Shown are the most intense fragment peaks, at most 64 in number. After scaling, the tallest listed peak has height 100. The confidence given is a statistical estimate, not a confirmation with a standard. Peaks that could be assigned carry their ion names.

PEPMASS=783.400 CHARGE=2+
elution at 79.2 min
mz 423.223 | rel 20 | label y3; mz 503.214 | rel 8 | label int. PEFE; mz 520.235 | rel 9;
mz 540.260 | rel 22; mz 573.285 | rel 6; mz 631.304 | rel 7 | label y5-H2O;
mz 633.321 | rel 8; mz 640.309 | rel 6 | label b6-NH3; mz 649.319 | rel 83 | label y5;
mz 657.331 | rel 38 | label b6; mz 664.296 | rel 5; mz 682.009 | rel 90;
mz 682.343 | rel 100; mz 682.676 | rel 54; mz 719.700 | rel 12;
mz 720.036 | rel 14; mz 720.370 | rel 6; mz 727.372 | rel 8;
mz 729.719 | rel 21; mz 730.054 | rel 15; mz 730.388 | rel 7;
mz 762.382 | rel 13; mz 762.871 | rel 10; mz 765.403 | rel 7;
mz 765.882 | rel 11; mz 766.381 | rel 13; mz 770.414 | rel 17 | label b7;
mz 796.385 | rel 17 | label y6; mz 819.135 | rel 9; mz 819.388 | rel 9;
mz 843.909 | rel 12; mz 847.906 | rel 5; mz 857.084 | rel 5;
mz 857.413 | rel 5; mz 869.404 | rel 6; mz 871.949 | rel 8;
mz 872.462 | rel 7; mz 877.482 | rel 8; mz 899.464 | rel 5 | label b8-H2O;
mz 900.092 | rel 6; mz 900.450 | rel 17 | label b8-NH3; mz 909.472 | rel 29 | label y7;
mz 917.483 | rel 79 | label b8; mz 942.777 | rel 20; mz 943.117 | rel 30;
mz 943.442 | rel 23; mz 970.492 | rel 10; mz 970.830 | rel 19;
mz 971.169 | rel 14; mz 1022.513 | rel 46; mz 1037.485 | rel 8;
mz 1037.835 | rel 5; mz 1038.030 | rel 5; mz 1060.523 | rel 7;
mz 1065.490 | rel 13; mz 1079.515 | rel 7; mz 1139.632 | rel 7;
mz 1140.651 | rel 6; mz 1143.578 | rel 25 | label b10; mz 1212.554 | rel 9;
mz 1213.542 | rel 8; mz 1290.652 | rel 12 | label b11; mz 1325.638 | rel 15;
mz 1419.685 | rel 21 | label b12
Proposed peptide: NTGRLDLFPEFEK
Estimated probability: 0.99
Alternatives: none close
Monoisotopic mass: 1564.7886 Da
Share of listed intensity explained: 34%
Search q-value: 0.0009
Order not fixed by the main ion series: N1-D6, P9-E10

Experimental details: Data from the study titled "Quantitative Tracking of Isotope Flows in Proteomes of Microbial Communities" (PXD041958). Sample details: organism: acid mine drainage microbial community; material: biofilm; time: time point 0; setting: laboratory bioreactor, 40 °C, aerobic. The peptides result from digestion with trypsin. MS2 spectra: CID, acquired on LTQ Orbitrap Velos.